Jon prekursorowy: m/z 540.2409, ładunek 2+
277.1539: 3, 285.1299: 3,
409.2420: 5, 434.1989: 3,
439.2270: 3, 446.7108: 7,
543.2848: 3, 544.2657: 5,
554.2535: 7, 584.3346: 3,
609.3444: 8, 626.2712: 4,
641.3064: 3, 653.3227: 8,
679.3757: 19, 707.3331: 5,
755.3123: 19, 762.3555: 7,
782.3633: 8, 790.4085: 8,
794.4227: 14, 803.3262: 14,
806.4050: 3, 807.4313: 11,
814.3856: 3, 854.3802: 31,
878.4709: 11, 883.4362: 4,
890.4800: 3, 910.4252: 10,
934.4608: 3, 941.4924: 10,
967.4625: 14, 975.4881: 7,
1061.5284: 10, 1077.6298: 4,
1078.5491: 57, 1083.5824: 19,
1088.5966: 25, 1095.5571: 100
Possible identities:
1) YIAMC[+57.0215]HER	uncertain, 60%
Precursor neutral mass: 1078.467 Da
Peak labels: 277.1539 b2 | 803.3262 y6

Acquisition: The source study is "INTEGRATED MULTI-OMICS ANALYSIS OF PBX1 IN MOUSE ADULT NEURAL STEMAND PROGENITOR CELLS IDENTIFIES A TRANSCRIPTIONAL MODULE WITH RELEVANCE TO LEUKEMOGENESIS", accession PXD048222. The sample under study is from Mus musculus. Proteolytic enzyme: trypsin. The peptides were measured on timsTOF Pro 2. Fragments with a clear isotope pattern were recalculated as singly charged ions.